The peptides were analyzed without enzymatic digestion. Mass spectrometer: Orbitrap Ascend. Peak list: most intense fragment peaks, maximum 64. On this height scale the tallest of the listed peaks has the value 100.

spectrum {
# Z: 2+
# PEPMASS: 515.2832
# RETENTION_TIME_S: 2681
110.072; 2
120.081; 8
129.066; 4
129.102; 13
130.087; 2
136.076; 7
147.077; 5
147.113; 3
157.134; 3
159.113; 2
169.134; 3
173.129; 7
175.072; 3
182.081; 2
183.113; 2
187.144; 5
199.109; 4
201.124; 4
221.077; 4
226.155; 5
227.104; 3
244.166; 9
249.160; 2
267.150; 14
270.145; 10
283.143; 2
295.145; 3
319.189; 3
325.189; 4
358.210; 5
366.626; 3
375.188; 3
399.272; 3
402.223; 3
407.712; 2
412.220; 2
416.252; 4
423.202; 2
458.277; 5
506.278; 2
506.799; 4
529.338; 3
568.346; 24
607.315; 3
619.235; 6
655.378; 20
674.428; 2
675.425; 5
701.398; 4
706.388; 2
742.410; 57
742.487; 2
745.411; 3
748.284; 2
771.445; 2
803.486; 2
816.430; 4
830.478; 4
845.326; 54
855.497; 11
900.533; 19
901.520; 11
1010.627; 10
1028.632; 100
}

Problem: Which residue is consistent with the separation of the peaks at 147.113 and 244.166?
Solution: The gap amounts to 97.053; the matching residue is proline (P) at residue mass 97.053.

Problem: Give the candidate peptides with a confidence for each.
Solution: SSLSSPLNPK, probability 99%

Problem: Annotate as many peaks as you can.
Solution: [(129.102, "y1-H2O"), (130.087, "y1-NH3"), (147.077, "a2"), (147.113, "y1"), (175.072, "b2"), (226.155, "y2-H2O"), (244.166, "y2"), (270.145, "b3-H2O"), (319.189, "y6-H2O(2+)"), (325.189, "internal PLN"), (358.210, "y3"), (375.188, "b4"), (412.220, "internal SPLN"), (506.278, "p-H2O(2+)"), (568.346, "y5"), (655.378, "y6"), (742.410, "y7"), (855.497, "y8")]